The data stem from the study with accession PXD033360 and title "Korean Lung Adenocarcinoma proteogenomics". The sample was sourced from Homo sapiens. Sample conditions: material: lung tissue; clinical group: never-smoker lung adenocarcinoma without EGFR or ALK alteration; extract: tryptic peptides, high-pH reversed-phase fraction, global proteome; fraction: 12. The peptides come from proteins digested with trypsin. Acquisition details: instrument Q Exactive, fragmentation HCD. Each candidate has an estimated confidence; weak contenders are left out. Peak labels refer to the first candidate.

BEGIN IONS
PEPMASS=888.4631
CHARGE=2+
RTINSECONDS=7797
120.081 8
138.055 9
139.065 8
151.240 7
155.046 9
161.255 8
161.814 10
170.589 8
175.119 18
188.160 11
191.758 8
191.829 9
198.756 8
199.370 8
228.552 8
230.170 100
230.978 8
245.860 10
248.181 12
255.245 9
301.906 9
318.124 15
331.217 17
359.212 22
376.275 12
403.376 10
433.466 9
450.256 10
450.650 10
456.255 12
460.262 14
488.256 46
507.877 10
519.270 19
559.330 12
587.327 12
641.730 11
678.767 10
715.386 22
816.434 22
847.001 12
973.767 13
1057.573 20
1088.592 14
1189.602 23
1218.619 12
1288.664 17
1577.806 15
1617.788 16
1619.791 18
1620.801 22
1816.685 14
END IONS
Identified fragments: 175.119 (y1); 230.170 (intact tag); 318.124 (y2-NH3); 331.217 (a1); 359.212 (b1); 460.262 (a2); 488.256 (b2); 519.270 (y4); 559.330 (a3); 587.327 (b3); 715.386 (b4); 816.434 (b5); 1057.573 (b7); 1189.602 (y10); 1288.664 (y11)
Hits: {"(+229.16)-EEVQTLQAELAC(+57.02)R": "very strong, 99%"}
Formula: C71[13C]4H127N20[15N]O26S | Calculated monoisotopic mass: 1774.9086 Da | Intensity explained: 49% | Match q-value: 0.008 | Protein match: Coiled-coil domain-containing protein 186 (CCDC186, Q7Z3E2)